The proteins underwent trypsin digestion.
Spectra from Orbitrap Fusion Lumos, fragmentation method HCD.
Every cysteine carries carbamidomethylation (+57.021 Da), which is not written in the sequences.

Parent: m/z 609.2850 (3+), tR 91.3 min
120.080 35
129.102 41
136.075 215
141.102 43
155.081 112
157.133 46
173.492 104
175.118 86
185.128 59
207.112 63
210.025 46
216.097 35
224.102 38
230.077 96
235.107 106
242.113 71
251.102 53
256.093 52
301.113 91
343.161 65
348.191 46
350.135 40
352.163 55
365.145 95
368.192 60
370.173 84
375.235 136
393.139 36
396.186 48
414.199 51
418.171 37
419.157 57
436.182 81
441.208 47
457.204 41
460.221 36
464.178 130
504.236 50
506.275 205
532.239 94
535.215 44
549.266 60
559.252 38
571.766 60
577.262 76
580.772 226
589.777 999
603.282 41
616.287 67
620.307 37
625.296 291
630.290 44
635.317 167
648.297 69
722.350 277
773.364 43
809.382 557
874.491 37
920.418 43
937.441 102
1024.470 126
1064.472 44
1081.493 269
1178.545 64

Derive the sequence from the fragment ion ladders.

The precursor at m/z 609.2850, charge 3+, has a neutral mass of 1824.833 Da.

Take water plus a proton (19.018) as the start and read the y series from the C-terminus:
y1 175.118: +156.100 = R
y3 375.235: +200.117 = a gap that could be L/I + S, or T + V
y4 506.275: +131.040 = M
y5 635.317: +129.042 = E
y6 722.350: +87.033 = S
y7 809.382: +87.032 = S
y8 937.441: +128.059 = Q
y9 1024.470: +87.029 = S
y10 1081.493: +57.023 = G
y11 1178.545: +97.052 = P
MH+ exceeds the last y ion by 647.30, corresponding to an unassigned stretch

Reading the b ions from the N-terminus, with a proton (1.007) as the start:
b 230.077: +229.070 = a gap that could be D + N
b 393.139: +163.062 = Y
b 464.178: +71.039 = A
b 577.262: +113.084 = L/I
b 648.297: +71.035 = A

Result: <gap 229.070>YALAPGSQSSEM<gap 200.117>R, incomplete where a mass is shown. I and L are not distinguished.

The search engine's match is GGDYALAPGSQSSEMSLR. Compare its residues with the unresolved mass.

Gap 229.070 -> GGD (229.070)
Gap 200.117 -> SL (200.116)
The peptide's calculated mass is 1824.831 Da.

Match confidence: 0.99
Peak assignments:
ion	m/z
y1 +R	175.118
y3 +SL	375.235
y4 +M	506.275
y5 +E	635.317
y6 +S	722.350
y7 +S	809.382
y8 +Q	937.441
y9 +S	1024.470
y10 +G	1081.493
y11 +P	1178.545
y11(2+)	589.777
y12(2+) +A	625.296
b3 +GGD	230.077
b4 +Y	393.139
b5 +A	464.178
b6 +L	577.262
b7 +A	648.297
y7-18(2+)	396.186
y8-17	920.418
y8-18(2+)	460.221
y10-17	1064.472
y10-18(2+)	532.239
y11-18(2+)	580.772
y12-18(2+)	616.287
b6-18	559.252
b7-18	630.290
a4	365.145
a5	436.182
a6	549.266
a7	620.307
prec-18(3+)	603.282
internal-PG	155.081
internal-AL-28	157.133
internal-AL	185.128
internal-YA-28	207.112
internal-SQ	216.097
internal-PGS-18	224.102
internal-YA	235.107
internal-PGS	242.113
internal-YAL	348.191
internal-DYA	350.135
internal-PGSQ	370.173
internal-PGSQS	457.204
immonium Y	136.075